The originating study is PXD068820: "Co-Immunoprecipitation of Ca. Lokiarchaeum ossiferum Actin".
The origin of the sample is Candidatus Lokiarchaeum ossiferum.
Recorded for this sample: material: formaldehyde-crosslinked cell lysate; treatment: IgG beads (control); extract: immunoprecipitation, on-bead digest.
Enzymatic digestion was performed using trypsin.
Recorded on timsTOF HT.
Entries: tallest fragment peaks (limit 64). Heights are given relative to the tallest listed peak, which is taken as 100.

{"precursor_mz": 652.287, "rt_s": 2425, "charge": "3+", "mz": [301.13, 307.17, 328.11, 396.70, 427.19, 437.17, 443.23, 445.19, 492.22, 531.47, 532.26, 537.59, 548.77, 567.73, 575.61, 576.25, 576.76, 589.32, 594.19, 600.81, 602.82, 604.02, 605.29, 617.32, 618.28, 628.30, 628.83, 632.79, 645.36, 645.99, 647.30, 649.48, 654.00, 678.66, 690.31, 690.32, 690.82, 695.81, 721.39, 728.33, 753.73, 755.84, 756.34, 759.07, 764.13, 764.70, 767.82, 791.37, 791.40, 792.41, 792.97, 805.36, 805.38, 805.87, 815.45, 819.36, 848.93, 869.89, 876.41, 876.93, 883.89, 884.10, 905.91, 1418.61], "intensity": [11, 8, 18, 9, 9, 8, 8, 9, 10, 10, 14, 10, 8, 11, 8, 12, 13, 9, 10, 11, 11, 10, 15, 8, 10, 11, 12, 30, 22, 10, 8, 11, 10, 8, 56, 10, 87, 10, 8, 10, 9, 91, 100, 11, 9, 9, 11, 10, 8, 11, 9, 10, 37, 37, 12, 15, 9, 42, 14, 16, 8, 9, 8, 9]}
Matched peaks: y12++ iso1 (756.34), y12++ (755.84), y11++ iso1 (690.82), y11++ (690.31), y14++ (869.89), y10++ (632.79), b3-H2O+ (328.11), y9++ (576.25), y9-NH3++ (567.73), y6+ (792.41), y13++ (805.36), b4+ (445.19), y6++ (396.70), b4-H2O+ (427.19), y5+ (721.39)
Putative peptide: ESEVMDIDEDAFRENR - 0.99
Molecular formula: C79H123N23O33S; Theoretical neutral mass: 1953.8374 Da; Share of listed intensity explained: 47%; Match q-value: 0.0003; Taxon: Candidatus Lokiarchaeum; Order taken from the database: E1-S2, D8-D10, F12-R16